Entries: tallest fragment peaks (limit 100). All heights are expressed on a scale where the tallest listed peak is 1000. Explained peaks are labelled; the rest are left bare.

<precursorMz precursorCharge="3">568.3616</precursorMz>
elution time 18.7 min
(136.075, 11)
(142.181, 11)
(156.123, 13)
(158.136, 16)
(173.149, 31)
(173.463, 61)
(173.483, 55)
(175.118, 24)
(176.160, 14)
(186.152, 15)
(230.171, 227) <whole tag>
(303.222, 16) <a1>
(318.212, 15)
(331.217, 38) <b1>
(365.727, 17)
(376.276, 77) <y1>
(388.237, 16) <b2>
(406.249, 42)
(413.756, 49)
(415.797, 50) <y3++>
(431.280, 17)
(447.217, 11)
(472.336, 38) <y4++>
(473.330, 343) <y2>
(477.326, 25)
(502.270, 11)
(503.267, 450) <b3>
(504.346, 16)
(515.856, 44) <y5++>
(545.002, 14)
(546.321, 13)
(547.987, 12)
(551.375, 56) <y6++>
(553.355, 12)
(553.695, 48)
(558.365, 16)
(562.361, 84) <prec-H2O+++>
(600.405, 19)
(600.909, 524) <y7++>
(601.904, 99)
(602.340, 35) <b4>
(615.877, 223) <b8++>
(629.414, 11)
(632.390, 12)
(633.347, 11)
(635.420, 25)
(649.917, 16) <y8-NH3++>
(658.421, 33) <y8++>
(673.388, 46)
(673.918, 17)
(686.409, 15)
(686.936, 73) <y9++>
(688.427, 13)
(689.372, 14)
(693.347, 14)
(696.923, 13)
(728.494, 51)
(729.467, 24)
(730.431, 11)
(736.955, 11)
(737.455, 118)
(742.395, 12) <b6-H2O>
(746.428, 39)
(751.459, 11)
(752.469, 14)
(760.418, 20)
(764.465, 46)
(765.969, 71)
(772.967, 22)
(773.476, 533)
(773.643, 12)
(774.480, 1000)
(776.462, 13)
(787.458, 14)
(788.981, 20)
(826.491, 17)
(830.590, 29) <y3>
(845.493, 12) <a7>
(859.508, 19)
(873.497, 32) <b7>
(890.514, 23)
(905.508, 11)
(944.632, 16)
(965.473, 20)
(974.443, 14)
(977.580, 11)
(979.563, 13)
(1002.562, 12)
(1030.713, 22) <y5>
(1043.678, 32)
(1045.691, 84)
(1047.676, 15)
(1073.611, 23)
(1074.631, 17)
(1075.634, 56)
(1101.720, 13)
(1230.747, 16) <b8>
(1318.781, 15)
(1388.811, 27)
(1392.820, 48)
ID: [TMT6plex]-TGDVASLK[TMT6plex]PK[TMT6plex]
Confidence: secure
Mods: a TMT 6/10/11-plex tag on the N-terminus, a TMT 6/10/11-plex tag on K8 and a TMT 6/10/11-plex tag on K10; Bonds covered: 9 of 9; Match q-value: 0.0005; Observed mass: 1702.063 Da; Residues the ladder does not order: none

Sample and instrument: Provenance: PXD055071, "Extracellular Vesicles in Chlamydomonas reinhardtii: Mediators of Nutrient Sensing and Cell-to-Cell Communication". The sample was taken from Chlamydomonas reinhardtii. Conditions of this sample: material: extracellular vesicles from culture medium. Digest: trypsin. The spectra come from Orbitrap Fusion, and fragmentation was by HCD.